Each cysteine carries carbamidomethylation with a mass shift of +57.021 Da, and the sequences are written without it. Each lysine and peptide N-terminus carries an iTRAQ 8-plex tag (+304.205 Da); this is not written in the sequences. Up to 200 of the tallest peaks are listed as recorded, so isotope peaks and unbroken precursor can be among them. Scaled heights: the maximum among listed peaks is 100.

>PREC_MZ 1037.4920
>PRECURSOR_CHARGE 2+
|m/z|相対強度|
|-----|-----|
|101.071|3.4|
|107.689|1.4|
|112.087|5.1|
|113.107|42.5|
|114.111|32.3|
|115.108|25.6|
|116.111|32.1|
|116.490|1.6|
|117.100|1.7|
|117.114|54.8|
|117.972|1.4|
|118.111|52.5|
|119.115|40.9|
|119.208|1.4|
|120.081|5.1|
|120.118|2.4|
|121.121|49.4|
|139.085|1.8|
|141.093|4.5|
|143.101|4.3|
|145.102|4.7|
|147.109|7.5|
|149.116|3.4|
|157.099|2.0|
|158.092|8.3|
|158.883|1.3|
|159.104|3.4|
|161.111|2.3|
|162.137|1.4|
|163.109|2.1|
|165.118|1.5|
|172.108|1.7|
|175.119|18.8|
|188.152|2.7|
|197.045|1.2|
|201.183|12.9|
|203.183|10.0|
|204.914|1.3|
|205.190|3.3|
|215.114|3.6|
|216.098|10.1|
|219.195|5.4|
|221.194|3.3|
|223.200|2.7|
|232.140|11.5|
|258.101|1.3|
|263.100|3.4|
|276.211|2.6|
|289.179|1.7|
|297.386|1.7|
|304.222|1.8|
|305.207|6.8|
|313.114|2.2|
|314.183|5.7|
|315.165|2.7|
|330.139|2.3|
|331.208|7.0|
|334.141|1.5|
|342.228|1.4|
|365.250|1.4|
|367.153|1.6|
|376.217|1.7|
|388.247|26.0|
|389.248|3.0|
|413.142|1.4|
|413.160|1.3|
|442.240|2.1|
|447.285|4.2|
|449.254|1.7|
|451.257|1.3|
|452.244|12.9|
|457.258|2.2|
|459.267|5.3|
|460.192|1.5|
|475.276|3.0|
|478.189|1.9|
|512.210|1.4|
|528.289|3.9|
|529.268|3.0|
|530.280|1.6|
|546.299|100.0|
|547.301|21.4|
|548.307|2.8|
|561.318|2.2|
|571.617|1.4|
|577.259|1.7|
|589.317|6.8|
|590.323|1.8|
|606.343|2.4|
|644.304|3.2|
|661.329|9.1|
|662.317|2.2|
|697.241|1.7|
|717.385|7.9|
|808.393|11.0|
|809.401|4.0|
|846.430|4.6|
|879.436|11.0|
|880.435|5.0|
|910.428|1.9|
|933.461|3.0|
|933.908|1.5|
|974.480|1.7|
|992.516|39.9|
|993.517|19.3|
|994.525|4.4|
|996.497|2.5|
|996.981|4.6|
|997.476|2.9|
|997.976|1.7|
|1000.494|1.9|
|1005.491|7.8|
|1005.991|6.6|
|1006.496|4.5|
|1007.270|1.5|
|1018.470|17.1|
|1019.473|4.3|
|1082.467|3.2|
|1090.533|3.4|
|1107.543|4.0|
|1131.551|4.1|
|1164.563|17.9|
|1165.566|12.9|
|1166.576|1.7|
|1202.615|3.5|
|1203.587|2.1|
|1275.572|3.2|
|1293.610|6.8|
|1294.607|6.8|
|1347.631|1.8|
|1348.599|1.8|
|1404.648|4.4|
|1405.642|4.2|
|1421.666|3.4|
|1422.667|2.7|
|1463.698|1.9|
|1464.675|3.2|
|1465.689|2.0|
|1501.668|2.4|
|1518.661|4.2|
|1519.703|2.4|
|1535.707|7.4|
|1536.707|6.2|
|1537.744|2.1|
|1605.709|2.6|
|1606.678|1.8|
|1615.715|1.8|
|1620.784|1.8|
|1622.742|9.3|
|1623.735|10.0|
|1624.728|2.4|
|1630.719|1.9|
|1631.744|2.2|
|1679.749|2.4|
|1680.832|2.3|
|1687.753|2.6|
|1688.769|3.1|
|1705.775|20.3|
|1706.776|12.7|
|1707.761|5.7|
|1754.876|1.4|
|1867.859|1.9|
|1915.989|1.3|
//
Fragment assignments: 175.119 (y1 +R) | 232.140 (y2 +G) | 331.208 (y3 +V) | 459.267 (y4 +Q) | 546.299 (y5 +S) | 661.329 (y6 +D) | 808.393 (y7 +F) | 879.436 (y8 +A) | 992.516 (y9 +L) | 1107.543 (y10 +D) | 1164.563 (y11 +G) | 1293.610 (y12 +E) | 1421.666 (y13 +Q) | 1535.707 (y14 +N) | 1622.742 (y15 +S) | 452.244 (b1 +M(+15.99)) | 910.428 (b5) | 1082.467 (b7 +GD) | 1615.715 (b12) | 158.092 (y1-NH3) | 215.114 (y2-NH3) | 314.183 (y3-NH3) | 442.240 (y4-NH3) | 528.289 (y5-H2O) | 529.268 (y5-NH3) | 644.304 (y6-NH3) | 1404.648 (y13-NH3) | 1605.709 (y15-NH3) | 717.385 (b4-CH4SO) | 846.430 (b5-CH4SO) | 1018.470 (b7-CH4SO) | 1131.551 (b8-CH4SO) | 1005.491 (p-CH4SO^2) | 216.098 (internal-SQ) | 263.100 (internal-FD) | 315.165 (internal-SQV) | 330.139 (internal-SNQ) | 334.141 (internal-AFD) | 101.071 (imm Q) | 112.087 (imm R-NH3) | 113.107 (reporter) | 114.111 (reporter) | 115.108 (reporter) | 116.111 (reporter) | 117.114 (reporter) | 118.111 (reporter) | 119.115 (reporter) | 120.118 (reporter) | 121.121 (reporter) | 547.301 (y5 isotope) | 548.307 (y5 2nd isotope) | 809.401 (y7 isotope) | 880.435 (y8 isotope) | 993.517 (y9 isotope) | 994.525 (y9 2nd isotope) | 1005.991 (p-CH4SO^2 isotope) | 1006.496 (p-CH4SO^2 2nd isotope) | 1019.473 (b7-CH4SO isotope) | 1165.566 (y11 isotope) | 1166.576 (y11 2nd isotope) | 1294.607 (y12 isotope) | 1405.642 (y13-NH3 isotope) | 1422.667 (y13 isotope) | 1536.707 (y14 isotope) | 1623.735 (y15 isotope) | 1624.728 (y15 2nd isotope)
Best match: M(+15.99)SNQEGDLAFDSQVGR
Match confidence: almost certain, 99%
Calculated mass: 2072.9740 Da
Error: -2.2 ppm
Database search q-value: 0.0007
From protein: RNA helicase (PHATRDRAFT_27821, B7G0R3)
Species: Phaeodactylum tricornutum

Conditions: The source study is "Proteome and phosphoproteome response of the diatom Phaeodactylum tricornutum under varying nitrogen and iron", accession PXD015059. Sample: Phaeodactylum tricornutum. Peptides were generated by digestion with trypsin. The spectra were recorded on LTQ Orbitrap Velos.